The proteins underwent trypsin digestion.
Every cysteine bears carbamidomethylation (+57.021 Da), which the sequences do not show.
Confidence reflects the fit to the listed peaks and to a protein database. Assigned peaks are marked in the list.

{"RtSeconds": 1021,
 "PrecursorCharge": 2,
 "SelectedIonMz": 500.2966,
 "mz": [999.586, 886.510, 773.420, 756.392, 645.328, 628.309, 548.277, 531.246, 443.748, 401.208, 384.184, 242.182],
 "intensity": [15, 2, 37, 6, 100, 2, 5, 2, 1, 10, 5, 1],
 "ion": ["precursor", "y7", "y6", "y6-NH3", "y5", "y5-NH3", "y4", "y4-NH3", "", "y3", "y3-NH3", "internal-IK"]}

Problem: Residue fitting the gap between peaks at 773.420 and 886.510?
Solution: The spacing of 113.090 matches leucine or isoleucine (L/I), whose residue mass is 113.084.

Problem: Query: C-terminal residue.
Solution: R, arginine.

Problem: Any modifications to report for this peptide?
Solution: No.

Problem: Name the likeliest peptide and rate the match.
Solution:
1. LIKPFPER	high, 99%

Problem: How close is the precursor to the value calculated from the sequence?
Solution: Calculated m/z 500.3029 implies an error of -12.6 ppm.

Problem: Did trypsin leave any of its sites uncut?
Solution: No site was missed.

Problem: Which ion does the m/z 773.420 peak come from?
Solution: The peak at m/z 773.420 comes from y6, that is, the last 6 residues (KPFPER), charge 1+.

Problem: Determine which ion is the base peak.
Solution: m/z 645.328 = y5; the last 5 residues (PFPER), charge 1+.